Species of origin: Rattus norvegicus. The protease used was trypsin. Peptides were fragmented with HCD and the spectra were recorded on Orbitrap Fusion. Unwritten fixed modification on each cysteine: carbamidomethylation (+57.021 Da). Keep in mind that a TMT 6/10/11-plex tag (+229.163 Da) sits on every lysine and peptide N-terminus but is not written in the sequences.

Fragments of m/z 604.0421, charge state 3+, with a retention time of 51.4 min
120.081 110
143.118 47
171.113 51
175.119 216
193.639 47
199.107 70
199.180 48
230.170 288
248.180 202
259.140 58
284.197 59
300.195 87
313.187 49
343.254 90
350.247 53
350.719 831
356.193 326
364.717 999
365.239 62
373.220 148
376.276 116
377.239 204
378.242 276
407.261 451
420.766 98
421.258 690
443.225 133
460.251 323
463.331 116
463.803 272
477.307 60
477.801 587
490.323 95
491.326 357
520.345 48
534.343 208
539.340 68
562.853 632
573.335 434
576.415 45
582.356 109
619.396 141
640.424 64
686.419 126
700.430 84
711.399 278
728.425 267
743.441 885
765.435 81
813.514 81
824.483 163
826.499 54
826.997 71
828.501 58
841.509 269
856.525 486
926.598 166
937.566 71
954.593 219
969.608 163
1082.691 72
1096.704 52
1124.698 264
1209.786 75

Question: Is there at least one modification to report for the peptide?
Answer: Negative.

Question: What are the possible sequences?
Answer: RVNELLLGILSPTR (99%)

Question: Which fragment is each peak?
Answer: 175.12 is y1, 373.22 is y3, 460.25 is y4, 573.34 is y5, 686.42 is y6, 743.44 is y7, 856.53 is y8, 969.61 is y9, 1082.69 is y10, 193.64 is b1^2, 300.20 is b3^2, 728.43 is b4, 364.72 is b4^2, 841.51 is b5, 421.26 is b5^2, 954.59 is b6, 477.80 is b6^2, 534.34 is b7^2, 1124.70 is b8, 562.85 is b8^2, 619.40 is b9^2, 259.14 is y2-NH3, 356.19 is y3-NH3, 443.23 is y4-NH3, 582.36 is b3-NH3, 711.40 is b4-NH3, 824.48 is b5-NH3, 937.57 is b6-NH3, 700.43 is a4, 813.51 is a5, 926.60 is a6, 1096.70 is a8, 143.12 is internal-LG-CO, 171.11 is internal-LG, 199.11 is internal-PT, 284.20 is internal-LLG, 230.17 is cleaved tag